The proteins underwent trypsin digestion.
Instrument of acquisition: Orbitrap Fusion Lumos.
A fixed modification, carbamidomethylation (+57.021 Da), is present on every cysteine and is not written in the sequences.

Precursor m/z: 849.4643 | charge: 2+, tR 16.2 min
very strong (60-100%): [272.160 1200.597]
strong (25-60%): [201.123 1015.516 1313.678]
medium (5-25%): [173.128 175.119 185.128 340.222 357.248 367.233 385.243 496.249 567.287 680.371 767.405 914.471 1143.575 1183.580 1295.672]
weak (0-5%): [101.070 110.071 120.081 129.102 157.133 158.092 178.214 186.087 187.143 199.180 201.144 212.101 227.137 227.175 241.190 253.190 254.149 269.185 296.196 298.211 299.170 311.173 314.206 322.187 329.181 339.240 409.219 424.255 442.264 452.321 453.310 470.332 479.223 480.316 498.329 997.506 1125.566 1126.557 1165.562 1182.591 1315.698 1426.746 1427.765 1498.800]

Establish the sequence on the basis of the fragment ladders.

Precursor m/z 849.4643 at 2+ works out to 1696.914 Da neutral mass.

y series, C-terminal end first, starting from the mass of water plus a proton (19.018):
y1 175.119: +156.101 = R
y2 322.187: +147.068 = F
y3 409.219: +87.032 = S
y4 496.249: +87.030 = S
y5 567.287: +71.038 = A
y6 680.371: +113.084 = L/I
y7 767.405: +87.034 = S
y8 914.471: +147.066 = F
y9 1015.516: +101.045 = T
y10 1143.575: +128.059 = Q
y11 1200.597: +57.022 = G
y12 1313.678: +113.081 = L/I
Between the last y ion and the whole peptide (MH+): 384.24 = a gap that this step does not resolve

b ladder (N-terminus first), start = proton (1.007):
b2 201.123: +200.116 = perhaps L/I + S, or T + V (order unknown)
b3 272.160: +71.037 = A
b4 385.243: +113.083 = L/I
b5 498.329: +113.086 = L/I

Sequence with mass gaps: [200.116]ALLGQTFSLASSFR. Mass does not tell L from I, so L stands for either.

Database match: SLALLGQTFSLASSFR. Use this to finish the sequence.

The gap of 200.116 is SL, calculated 200.116.
Whole peptide: calculated 1696.915 Da, measured 1696.914.

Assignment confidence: 0.99
Peak identities:
101.070	imm. Q
120.081	imm. F
157.133	int. LA-CO
158.092	y1-NH3
173.128	a2
175.119	y1
185.128	int. LA
186.087	int. GQ
199.180	int. LL-CO
201.123	b2
227.175	int. LL
254.149	b3-H2O
272.160	b3
298.211	int. LAL
299.170	int. LGQ
322.187	y2
357.248	a4
367.233	b4-H2O
385.243	b4
409.219	y3
470.332	a5
479.223	y4-NH3
480.316	b5-H2O
496.249	y4
498.329	b5
567.287	y5
680.371	y6
767.405	y7
914.471	y8
997.506	y9-H2O
1015.516	y9
1125.566	y10-H2O
1126.557	y10-NH3
1143.575	y10
1182.591	y11-H2O
1183.580	y11-NH3
1200.597	y11
1295.672	y12-H2O
1313.678	y12